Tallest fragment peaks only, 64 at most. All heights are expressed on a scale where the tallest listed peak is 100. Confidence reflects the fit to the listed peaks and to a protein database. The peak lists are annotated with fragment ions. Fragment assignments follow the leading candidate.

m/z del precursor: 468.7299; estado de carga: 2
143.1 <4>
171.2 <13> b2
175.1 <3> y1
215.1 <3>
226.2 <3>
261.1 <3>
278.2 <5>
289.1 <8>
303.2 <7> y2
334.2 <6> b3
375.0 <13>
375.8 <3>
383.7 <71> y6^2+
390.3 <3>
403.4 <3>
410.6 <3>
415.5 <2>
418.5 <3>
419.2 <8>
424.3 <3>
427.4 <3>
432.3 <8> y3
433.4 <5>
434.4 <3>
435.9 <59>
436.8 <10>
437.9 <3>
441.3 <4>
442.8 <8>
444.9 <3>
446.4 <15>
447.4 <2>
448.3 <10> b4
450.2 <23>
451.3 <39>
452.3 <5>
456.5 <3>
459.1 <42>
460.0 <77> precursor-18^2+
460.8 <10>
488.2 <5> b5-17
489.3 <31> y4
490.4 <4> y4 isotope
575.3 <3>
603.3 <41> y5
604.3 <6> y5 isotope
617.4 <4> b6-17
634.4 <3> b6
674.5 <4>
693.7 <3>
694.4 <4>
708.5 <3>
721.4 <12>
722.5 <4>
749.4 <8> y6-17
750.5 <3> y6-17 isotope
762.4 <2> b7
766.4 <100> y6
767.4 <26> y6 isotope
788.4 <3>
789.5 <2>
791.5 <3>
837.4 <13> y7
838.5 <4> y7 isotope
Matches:
1) VAYNGEQR (confidence 0.99)
PTMs: none
Chemical formula: C39H61N13O14
Monoisotopic mass: 935.4461 Da
Intensity explained: 56%
Cleavages seen: 7 of 7
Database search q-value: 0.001
From protein: UTP--glucose-1-phosphate uridylyltransferase (SAMN02745229_03878, A0A1M6FAL0)
Position in protein: 154-161
Species: Butyrivibrio fibrisolvens

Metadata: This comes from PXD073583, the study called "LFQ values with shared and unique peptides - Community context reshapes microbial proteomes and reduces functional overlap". Recorded for this sample: medium: YCFA medium. Proteolytic enzyme: trypsin. Fragmented using CID. Low-resolution MS/MS; allow 0.5 m/z on fragment masses.